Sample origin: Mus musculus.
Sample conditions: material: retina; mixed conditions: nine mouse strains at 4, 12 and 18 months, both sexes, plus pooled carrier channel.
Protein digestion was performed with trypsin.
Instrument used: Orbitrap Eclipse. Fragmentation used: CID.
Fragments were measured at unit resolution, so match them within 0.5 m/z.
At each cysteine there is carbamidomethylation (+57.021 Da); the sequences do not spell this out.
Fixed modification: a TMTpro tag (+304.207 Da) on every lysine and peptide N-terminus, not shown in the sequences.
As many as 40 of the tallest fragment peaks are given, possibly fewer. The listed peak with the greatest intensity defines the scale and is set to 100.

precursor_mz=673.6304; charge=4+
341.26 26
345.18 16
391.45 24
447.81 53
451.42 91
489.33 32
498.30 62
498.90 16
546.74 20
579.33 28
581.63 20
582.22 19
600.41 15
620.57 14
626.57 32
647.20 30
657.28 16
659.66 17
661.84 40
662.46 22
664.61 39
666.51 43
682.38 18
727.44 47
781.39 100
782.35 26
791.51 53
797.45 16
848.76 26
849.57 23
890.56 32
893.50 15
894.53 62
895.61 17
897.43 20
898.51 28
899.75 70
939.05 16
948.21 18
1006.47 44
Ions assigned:
mz,ion
451.42,y1 +K
579.33,y2 +Q
666.51,y3 +S
797.45,y4 +M
898.51,y5 +T
727.44,y10++
791.51,y11++ +Q
899.75,y13++ +TD
682.38,b3 +DVY
781.39,b4 +V
391.45,b4++
894.53,b5 +I
897.43,b13++
948.21,b14++ +T
939.05,b14-H2O++
782.35,b4 isotope
895.61,b5 isotope
Interpretation: DVYVITDQIPVFVTMSQK
Posterior probability: 0.99
Mass error: +2.8 ppm
Matched intensity: 52%
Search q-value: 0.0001
Protein: Transmembrane glycoprotein NMB (Gpnmb, Q99P91)
Residues: 228-245
Organism: Mus musculus
Precursor neutral mass: 2690.492 Da
Residues the ladder does not order: D1-Y3, T6-D7, I9-V13